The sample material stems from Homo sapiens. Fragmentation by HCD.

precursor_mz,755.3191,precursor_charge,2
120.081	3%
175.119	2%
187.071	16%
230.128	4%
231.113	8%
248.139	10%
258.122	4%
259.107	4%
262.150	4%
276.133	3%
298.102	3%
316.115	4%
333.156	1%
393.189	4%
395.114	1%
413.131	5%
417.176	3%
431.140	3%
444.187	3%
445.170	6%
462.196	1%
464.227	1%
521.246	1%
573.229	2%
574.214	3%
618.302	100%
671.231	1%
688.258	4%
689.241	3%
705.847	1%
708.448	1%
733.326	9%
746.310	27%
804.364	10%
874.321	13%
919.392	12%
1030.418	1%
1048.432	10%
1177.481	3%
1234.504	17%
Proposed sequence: QFGEEDADPGAMSR
Confidence: secure, 99%
Modifications: none | Chemical formula: C61H92N18O25S | Error: +2.3 ppm | Intensity explained: 92% | Backbone bonds with an ion: 12 of 13 | From protein: Proteasome subunit alpha type-5 (PSMA5, P28066) | Position in protein: 122-135 | Taxon: Homo sapiens | Order not shown by the fragments: Q1-F2
Matched peaks: y6 618.302; precursor-H2O++ 746.310; y12 1234.504; int GE 187.071; b8-H2O 874.321; y9 919.392; y10 1048.432; a2 248.139; y8 804.364; y7 733.326; b4-NH3 445.170; y3 393.189; b2-NH3 259.107; b2-H2O 258.122; int GEE 316.115; y2 262.150; b6-H2O 688.258; b4-H2O 444.187; int GEE-H2O 298.102; F immonium 120.081; b2 276.133; b6-NH3 689.241; y11 1177.481; b5-NH3 574.214; int GEED 431.140; b5-H2O 573.229; y1 175.119; b4 462.196; y5 521.246; y10-H2O 1030.418; b3 333.156; y4 464.227